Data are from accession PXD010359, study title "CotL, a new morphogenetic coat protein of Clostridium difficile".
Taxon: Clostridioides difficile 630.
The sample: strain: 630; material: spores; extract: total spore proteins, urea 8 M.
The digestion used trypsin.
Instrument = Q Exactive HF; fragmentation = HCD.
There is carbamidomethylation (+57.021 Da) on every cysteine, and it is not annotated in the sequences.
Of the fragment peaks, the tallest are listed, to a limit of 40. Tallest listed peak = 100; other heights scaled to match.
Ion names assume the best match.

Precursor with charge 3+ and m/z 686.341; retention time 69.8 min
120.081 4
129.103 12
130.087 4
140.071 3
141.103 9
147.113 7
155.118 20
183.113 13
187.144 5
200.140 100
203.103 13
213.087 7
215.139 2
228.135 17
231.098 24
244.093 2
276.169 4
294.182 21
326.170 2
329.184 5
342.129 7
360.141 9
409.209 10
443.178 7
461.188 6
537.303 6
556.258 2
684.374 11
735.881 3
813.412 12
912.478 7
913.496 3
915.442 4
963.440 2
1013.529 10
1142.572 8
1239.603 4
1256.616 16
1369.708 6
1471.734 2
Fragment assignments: 120.081: imm(F), 129.103: y1-18, 130.087: y1-17, 147.113: y1, 187.144: int. IT-28, 200.140: a2, 203.103: int. TE-28, 213.087: int. TE-18, 215.139: int. IT, 228.135: b2, 231.098: int. TE, 244.093: int. NE, 276.169: y2-18, 294.182: y2, 329.184: b3, 342.129: int. TEE-18, 360.141: int. TEE, 409.209: y3, 461.188: int. TEET, 537.303: y4, 684.374: y5, 735.881: y12(2+), 813.412: y6, 912.478: y7, 915.442: b8, 1013.529: y8, 1142.572: y9, 1256.616: y10, 1369.708: y11
Sequences that fit:
* NITEETLNETVEFKDFK, 0.99
Modified residues: none | Chemical formula: C91H141N21O33 | Share of listed intensity explained: 84% | Bond coverage: 14 of 16 | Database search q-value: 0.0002 | From protein: Spore coat protein CotB (cotB, Q18C29) | Species: Clostridioides difficile | Residues whose order the peaks leave open: N1-I2